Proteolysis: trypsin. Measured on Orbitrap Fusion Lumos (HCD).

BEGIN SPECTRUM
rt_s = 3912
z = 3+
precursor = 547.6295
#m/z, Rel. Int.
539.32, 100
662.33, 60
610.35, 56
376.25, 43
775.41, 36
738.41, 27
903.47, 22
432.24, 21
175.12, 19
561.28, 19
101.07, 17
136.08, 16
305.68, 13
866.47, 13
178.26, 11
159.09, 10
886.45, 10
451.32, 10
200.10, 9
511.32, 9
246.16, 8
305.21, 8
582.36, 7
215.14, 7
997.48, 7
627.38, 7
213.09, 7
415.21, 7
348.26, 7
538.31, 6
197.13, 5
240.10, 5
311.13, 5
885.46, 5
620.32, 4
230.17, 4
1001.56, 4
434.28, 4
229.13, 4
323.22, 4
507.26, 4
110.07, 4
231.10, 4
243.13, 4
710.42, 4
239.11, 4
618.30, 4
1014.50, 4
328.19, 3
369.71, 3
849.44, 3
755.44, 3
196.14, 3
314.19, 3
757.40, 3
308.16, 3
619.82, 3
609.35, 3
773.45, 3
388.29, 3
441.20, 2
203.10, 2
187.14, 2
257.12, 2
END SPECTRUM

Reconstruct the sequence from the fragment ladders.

The precursor ion (m/z 547.6295, charge 3+) has a neutral mass of 1639.867 Da.

From the C-terminus, the y series, with water plus one proton (19.018) as its origin:
y1 175.12: +156.10 = R
y2 246.16: +71.04 = A
y3 432.24: +186.08 = W
y4 561.28: +129.04 = E
y5 662.33: +101.05 = T
y6 775.41: +113.08 = L/I
y7 903.47: +128.06 = Q
Between the last y ion and the whole peptide (MH+): 737.40 = a gap, not read here

The b ladder begins at 1.007 (a proton) and is read from the N-terminus:
b1 376.25: +375.24 = A with the terminal +304.21
b2 539.32: +163.07 = Y
b3 610.35: +71.03 = A
b4 738.41: +128.06 = Q
b5 866.47: +128.06 = Q

Peptide matched to the spectrum: (tmtpro)-AYAQQLTEWAR, computed mass 1639.864 Da. The ladders do not distinguish L from I.

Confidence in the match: 99%
Peak annotations:
101.07,imm(Q)
136.08,imm(Y)
159.09,imm(W)
175.12,y1
187.14,internal LT-CO
197.13,internal LT-H2O
200.10,internal AQ
203.10,internal TE-CO
213.09,internal TE-H2O
215.14,internal LT
229.13,y2-NH3
231.10,internal TE
246.16,y2
257.12,internal QQ
305.21,tag ion
348.26,a1
376.25,b1
415.21,y3-NH3
432.24,y3
507.26,y8-H2O++
511.32,a2
539.32,b2
561.28,y4
582.36,a3
610.35,b3
662.33,y5
710.42,a4
738.41,b4
757.40,y6-H2O
775.41,y6
849.44,b5-NH3
866.47,b5
885.46,y7-H2O
886.45,y7-NH3
903.47,y7
1014.50,y8-NH3